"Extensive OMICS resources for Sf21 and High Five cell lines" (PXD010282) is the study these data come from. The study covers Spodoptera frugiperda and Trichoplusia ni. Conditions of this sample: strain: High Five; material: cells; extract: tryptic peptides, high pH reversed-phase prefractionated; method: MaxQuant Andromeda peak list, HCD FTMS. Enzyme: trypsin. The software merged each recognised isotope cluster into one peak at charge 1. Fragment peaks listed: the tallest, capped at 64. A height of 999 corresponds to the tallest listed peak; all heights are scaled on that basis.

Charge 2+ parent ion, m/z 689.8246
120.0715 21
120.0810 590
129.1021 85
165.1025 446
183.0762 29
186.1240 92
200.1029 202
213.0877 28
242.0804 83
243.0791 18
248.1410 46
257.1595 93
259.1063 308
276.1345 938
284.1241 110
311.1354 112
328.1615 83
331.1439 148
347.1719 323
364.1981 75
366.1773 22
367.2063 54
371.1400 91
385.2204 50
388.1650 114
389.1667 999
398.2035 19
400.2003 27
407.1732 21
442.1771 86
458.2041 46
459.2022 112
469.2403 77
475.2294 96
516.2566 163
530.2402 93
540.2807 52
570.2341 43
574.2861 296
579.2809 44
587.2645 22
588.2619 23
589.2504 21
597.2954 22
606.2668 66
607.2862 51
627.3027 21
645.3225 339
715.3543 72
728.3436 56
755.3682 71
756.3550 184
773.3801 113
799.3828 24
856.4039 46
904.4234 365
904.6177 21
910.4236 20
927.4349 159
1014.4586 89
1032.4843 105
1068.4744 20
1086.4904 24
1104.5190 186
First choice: FQAQMQAGKPN[Deamidated]AS 85%
Calculated monoisotopic mass: 1377.6347 Da | Matched intensity: 73% | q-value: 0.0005 | Organism: Trichoplusia ni | Neutral mass: 1377.635 Da
Peak annotations: 389.1667 -> y4, 574.2861 -> y6, 645.3225 -> y7, 773.3801 -> y8, 904.4234 -> y9, 1032.4843 -> y10, 276.1345 -> b2, 347.1719 -> b3, 475.2294 -> b4, 606.2668 -> b5, 627.3027 -> y7-18, 755.3682 -> y8-18, 756.3550 -> y8-17, 1014.4586 -> y10-18, 1086.4904 -> y11-17, 607.2862 -> y12-18(2+), 259.1063 -> b2-17, 458.2041 -> b4-17, 588.2619 -> b5-18, 589.2504 -> b5-17, 248.1410 -> a2, 186.1240 -> internal-GK, 200.1029 -> internal-QA, 213.0877 -> internal-PN[Deamidated], 257.1595 -> internal-AGK, 284.1241 -> internal-PN[Deamidated]A, 328.1615 -> internal-QAQ, 331.1439 -> internal-AQM, 385.2204 -> internal-QAGK, 388.1650 -> internal-QMQ, 398.2035 -> internal-GKPN[Deamidated], 459.2022 -> internal-QAQM, 120.0810 -> Imm-F